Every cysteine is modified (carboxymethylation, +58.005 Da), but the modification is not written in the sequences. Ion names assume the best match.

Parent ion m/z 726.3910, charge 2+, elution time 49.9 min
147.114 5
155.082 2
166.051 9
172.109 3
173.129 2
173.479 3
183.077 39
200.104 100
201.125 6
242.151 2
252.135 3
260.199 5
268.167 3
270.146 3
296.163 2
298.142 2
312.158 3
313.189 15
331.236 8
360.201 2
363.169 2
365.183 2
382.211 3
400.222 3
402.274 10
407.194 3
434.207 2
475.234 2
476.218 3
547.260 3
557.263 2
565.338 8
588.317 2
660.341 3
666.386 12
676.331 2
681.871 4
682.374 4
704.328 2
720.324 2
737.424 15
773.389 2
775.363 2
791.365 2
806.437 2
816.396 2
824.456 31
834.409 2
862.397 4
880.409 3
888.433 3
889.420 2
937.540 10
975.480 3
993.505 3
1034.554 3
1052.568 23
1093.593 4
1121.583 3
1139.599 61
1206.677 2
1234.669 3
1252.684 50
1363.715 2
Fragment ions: [(147.114, "y1"), (172.109, "a2"), (173.129, "LS-CO internal"), (183.077, "b2-NH3"), (200.104, "b2"), (201.125, "LS internal"), (242.151, "QL internal"), (260.199, "y2"), (296.163, "b3-NH3"), (313.189, "b3"), (331.236, "y3"), (382.211, "b4-H2O"), (400.222, "b4"), (402.274, "y4"), (407.194, "ATYA internal"), (565.338, "y5"), (666.386, "y6"), (681.871, "y13-H2O^2+"), (682.374, "y13-H2O^2+ isotope"), (737.424, "y7"), (824.456, "y8"), (937.540, "y9"), (1034.554, "y10-H2O"), (1052.568, "y10"), (1121.583, "y11-H2O"), (1139.599, "y11"), (1234.669, "y12-H2O"), (1252.684, "y12"), (1363.715, "y13-NH3")]
Proposed peptide: AQLSS(+27.99)LSATYAALK (90%)
Modifications: formylation on S5
Share of listed intensity explained: 83%
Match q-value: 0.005
Source protein: Paramyosin (MEDL_24660, A0A8S3RM96)
Position in protein: 285-298
Organism: Mytilus edulis
Measured neutral mass: 1450.767 Da
Order taken from the database: A1-Q2

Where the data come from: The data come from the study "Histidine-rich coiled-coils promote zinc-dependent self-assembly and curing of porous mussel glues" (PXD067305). Sample organism: Mytilus edulis. Proteolytic enzyme: trypsin. The instrument in this experiment was Orbitrap Fusion.